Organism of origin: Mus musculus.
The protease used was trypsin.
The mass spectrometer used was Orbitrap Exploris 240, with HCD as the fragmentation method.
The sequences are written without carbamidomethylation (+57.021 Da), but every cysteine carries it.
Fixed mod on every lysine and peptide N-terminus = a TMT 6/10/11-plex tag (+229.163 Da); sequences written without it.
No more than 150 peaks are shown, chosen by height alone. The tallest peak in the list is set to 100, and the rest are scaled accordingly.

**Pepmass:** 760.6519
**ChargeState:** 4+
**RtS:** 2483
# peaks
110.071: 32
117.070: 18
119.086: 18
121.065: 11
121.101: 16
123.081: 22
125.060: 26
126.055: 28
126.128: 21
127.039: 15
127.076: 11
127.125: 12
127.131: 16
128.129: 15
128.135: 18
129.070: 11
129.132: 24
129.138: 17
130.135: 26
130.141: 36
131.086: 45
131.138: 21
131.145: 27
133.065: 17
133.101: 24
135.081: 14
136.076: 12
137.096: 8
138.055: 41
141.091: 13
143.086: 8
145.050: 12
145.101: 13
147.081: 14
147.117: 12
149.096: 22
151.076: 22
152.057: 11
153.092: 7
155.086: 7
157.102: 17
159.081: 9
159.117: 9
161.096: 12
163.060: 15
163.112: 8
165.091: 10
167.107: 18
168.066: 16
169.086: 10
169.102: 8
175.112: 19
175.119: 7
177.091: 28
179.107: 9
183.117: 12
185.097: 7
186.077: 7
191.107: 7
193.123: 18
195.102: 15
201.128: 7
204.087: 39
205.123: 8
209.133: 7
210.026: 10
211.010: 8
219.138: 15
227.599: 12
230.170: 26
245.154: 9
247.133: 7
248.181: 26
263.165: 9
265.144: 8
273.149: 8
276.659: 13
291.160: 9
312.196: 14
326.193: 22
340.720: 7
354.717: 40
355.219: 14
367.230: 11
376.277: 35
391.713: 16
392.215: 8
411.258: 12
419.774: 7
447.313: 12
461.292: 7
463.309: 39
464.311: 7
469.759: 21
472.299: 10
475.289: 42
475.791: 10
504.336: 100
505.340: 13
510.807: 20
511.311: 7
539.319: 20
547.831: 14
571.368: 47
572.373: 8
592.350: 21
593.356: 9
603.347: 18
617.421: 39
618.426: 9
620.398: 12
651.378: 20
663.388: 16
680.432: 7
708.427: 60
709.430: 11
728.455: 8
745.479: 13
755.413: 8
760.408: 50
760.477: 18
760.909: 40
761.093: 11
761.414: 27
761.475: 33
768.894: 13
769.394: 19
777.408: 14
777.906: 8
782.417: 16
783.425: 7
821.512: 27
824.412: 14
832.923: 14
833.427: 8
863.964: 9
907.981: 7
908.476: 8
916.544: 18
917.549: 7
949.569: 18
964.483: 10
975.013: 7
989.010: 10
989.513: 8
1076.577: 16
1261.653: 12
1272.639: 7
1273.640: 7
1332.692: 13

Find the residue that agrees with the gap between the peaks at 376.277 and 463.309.
The separation is 87.032, consistent with serine (S) at residue mass 87.032.

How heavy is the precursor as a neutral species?
First m/z − 1.00728, then × 4: 3038.578 Da.

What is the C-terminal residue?
Lysine (K).

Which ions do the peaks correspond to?
463.309 y2, 130.141 tag reporter, 376.277 y1, 110.071 imm H, 131.145 tag reporter, 130.135 tag reporter, 230.170 intact tag, 129.132 tag reporter, 326.193 b4 2+, 592.350 y3, 131.138 tag reporter, 469.759 b7 2+, 126.128 tag reporter, 651.378 b4, 128.135 tag reporter, 129.138 tag reporter, 127.131 tag reporter, 782.417 b5, 663.388 y4, 391.713 b5 2+, 128.129 tag reporter, 276.659 b3 2+, 127.125 tag reporter, 136.076 imm Y, 367.230 b1, 964.483 y7, 989.010 b14 2+, 593.356 y3 M+1, 863.964 b12 2+, 392.215 b5 2+ M+1, 989.513 b14 2+ M+1, 464.311 y2 M+1, 783.425 b5 M+1

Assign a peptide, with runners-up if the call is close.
{"HQGVMVGMGQKDSYVGDEAQ(deam)SK": "almost certain"}

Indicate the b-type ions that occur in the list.
b1, b3, b4, b5, b7, b12 and b14.

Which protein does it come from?
Actin, cytoplasmic 2 (Actg1, P63260), residues 40 to 61 (other genes whose proteins hold it: 6).